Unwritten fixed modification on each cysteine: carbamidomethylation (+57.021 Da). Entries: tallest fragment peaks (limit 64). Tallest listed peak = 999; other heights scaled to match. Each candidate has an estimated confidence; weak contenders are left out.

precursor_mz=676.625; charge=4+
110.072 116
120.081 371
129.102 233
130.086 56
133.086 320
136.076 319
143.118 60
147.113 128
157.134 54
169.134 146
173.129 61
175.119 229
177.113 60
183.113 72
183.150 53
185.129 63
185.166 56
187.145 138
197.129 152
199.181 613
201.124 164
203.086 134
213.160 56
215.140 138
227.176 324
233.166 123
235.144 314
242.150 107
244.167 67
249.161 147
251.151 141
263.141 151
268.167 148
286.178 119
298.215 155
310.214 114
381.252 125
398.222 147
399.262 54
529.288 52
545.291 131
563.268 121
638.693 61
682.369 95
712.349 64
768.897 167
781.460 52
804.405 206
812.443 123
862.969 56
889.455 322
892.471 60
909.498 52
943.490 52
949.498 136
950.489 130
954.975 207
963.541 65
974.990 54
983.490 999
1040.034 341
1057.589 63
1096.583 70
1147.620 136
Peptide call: LIALTLLGMGLALFRNHQSSYQTR
How sure: 0.90
Lower-ranked matches: none
PTMs: none | Formula: C121H199N35O33S | Calculated monoisotopic mass: 2702.4690 Da | Explained intensity: 56% | Protein match: Serum paraoxonase/arylesterase 1 (PON1, P27169) | Residues: 4-27 | Organism: Homo sapiens | Observed mass: 2702.471 Da | Order taken from the database: L4-T5, G10-L11, F14-T23
Ion assignments: 983.490 (y17 2+); 199.181 (a2); 120.081 (imm F); 1040.034 (y18 2+); 227.176 (b2); 889.455 (y15 2+); 136.076 (imm Y); 175.119 (y1); 954.975 (y16 2+); 804.405 (y13 2+); 768.897 (y12 2+); 298.215 (b3); 197.129 (int LT-H2O); 268.167 (int ALT-H2O); 215.140 (int LT); 187.145 (int LT-CO); 286.178 (int ALT); 110.072 (imm H); 242.150 (int GLA); 1096.583 (y19 2+); 712.349 (y11 2+); 185.129 (int IA); 399.262 (int IALT); 974.990 (y17-NH3 2+); 157.134 (int IA-CO)

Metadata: Source organism: Homo sapiens. Digestion enzyme: trypsin. For these spectra the fragmentation method was HCD.